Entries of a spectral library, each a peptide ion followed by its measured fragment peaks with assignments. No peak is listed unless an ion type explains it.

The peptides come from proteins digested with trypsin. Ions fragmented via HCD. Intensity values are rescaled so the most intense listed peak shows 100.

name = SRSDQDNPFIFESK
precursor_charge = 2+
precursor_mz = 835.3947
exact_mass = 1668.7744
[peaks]
120.0811 | 86 [imm F]
129.1021 | 77 [y1-18]
130.0855 | 42 [y1-17]
147.1123 | 42 [y1]
216.1338 | 25 [y2-18]
217.1336 | 27 [int. PF-28]
227.1134 | 32 [b2-17]
234.1446 | 100 [y2]
244.1405 | 14 [b2]
245.1276 | 18 [int. PF]
345.1769 | 31 [y3-18]
363.1872 | 14 [y3]
402.1661 | 14 [b7^2]
446.2031 | 56 [b4]
450.6956 | 17 [b8^2]
510.2582 | 13 [y4]
689.2852 | 71 [b6]
786.3023 | 15 [b7-17]
803.3273 | 87 [b7]
1019.4492 | 28 [a9]
1047.4548 | 45 [b9]
1408.6436 | 15 [y12-18]
1436.6382 | 17 [b12]
Probability: 99%